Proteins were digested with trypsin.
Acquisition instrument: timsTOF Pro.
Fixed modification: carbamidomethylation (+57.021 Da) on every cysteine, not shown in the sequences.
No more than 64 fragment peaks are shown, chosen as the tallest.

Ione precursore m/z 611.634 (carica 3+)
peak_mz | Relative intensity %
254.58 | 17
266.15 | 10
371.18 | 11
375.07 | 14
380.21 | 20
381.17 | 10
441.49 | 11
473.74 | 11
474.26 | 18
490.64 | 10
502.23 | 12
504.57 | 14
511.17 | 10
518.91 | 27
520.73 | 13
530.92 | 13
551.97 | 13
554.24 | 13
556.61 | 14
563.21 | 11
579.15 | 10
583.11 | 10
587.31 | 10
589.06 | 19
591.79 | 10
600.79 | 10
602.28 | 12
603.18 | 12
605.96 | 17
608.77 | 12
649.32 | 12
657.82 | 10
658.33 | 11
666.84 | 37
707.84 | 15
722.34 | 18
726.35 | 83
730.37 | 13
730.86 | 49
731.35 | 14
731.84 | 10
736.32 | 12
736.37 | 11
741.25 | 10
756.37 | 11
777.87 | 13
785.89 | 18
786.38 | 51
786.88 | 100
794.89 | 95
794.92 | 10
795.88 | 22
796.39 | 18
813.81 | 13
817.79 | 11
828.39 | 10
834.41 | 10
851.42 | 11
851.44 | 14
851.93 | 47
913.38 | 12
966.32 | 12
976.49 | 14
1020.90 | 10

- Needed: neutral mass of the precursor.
  The neutral mass is 1831.880 Da, from (m/z − 1.00728) × 3.

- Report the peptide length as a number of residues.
  Peptide length = 15 residues.

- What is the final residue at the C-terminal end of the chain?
  Arginine, written R.

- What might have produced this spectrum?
  MIQELQNHIHDEGLR 0.99

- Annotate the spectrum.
  y13++ (794.89), y6+ (726.35), y13-NH3++ (786.38), y12++ (730.86), y4+ (474.26), y12-NH3++ (722.34), y13-H2O++ (785.89), parent-NH3+++ (605.96), y14++ (851.44), y8+ (976.49), b4+ (502.23), b12-NH3++ (736.32), y11-NH3++ 13C (658.33), y10-H2O++ (600.79), y11-NH3++ (657.82)

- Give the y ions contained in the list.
  y4, y6, y8, y12, y13 and y14.

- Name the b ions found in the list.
  b4.